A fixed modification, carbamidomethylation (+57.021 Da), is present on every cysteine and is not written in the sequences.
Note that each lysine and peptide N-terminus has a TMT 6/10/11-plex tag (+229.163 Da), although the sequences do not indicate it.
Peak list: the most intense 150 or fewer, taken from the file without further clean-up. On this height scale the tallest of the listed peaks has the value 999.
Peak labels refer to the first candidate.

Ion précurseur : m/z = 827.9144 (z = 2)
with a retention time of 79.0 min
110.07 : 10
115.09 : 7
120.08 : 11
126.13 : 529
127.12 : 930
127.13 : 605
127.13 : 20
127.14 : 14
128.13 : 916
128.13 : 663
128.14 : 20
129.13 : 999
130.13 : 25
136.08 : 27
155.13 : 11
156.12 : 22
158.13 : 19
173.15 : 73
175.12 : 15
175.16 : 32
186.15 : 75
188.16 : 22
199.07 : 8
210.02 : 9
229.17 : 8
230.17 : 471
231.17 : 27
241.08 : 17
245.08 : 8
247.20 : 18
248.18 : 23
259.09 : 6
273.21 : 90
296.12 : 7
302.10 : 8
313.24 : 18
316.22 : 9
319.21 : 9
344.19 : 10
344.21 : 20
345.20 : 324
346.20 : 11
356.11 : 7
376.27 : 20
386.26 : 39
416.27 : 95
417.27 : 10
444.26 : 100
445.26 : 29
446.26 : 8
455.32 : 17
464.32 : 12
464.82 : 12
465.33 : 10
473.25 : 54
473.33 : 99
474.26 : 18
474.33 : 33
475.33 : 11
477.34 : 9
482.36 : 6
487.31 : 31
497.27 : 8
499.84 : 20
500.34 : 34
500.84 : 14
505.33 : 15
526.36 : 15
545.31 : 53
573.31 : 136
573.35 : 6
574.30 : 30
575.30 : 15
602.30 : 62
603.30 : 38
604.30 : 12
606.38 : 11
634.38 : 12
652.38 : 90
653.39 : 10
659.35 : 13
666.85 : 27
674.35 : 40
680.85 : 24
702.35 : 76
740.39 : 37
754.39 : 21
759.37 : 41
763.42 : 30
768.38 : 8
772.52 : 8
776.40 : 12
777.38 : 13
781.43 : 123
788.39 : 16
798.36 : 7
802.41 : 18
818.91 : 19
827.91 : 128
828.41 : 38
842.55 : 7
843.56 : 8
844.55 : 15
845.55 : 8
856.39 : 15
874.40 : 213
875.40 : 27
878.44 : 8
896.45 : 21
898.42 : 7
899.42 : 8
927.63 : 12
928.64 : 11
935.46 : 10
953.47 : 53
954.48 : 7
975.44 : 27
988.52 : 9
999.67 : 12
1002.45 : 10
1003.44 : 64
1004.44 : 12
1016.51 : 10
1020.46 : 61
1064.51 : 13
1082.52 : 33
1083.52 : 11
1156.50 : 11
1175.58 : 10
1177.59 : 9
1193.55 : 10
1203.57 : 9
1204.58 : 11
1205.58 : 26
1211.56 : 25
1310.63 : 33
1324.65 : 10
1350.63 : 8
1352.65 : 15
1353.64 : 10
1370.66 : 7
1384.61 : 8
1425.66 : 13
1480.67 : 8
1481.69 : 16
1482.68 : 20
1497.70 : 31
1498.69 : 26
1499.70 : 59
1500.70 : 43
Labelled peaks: 652.38 = y_3 +KFE, 781.43 = y_4 +E, 896.45 = y_5 +D, 953.47 = y_6 +G, 1082.52 = y_7 +E, 1211.56 = y_8 +E, 1310.63 = y_9 +V, 345.20 = b_1 +D, 444.26 = b_2 +V, 573.31 = b_3 +E, 702.35 = b_4 +E, 759.37 = b_5 +G, 874.40 = b_6 +D, 1003.44 = b_7 +E, 680.85 = b_8++ +K, 754.39 = b_9++ +F, 634.38 = y_3-H2O, 763.42 = y_4-H2O, 878.44 = y_5-H2O, 935.46 = y_6-H2O, 1064.51 = y_7-H2O, 1193.55 = y_8-H2O, 856.39 = b_6-H2O, 416.27 = a_2, 545.31 = a_3, 674.35 = a_4, 975.44 = a_7, 818.91 = parent-H2O++, 827.91 = parent++, 241.08 = internal-EE-H2O, 245.08 = internal-DE, 259.09 = internal-EE, 302.10 = internal-EGD, 477.34 = internal-KF-CO, 487.31 = internal-EK, 505.33 = internal-KF, 659.35 = internal-GDEK, 120.08 = imm F, 230.17 = cleaved tag, 126.13 = reporter, 127.12 = reporter, 127.13 = reporter, 127.13 = reporter, 127.14 = reporter, 128.13 = reporter, 128.13 = reporter, 128.14 = reporter, 129.13 = reporter, 130.13 = reporter, 231.17 = cleaved tag isotope, 346.20 = b_1 isotope, 417.27 = a_2 isotope, 653.39 = y_3 isotope, 828.41 = parent++ isotope, 875.40 = b_6 isotope, 954.48 = y_6 isotope, 1004.44 = b_7 isotope, 1083.52 = y_7 isotope
Best candidate: DVEEGDEKFE, probability 99%
Modifications: only the fixed ones; Molecular formula: C66[13C]8H113N13[15N]2O27; Calculated mass: 1653.8139 Da; Bond coverage: 9 of 9; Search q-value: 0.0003; Protein match: Ribosome maturation protein SBDS (SBDS, Q9Y3A5); Taxon: Homo sapiens; Order not fixed by the main ion series: none

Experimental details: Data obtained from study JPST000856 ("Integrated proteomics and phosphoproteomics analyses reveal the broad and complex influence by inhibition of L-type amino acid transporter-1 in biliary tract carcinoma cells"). The origin of the sample is Homo sapiens. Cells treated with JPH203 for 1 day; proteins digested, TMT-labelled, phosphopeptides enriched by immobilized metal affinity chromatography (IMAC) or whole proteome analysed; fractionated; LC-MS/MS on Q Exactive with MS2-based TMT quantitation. The sample was digested using trypsin. The instrument used was Q Exactive.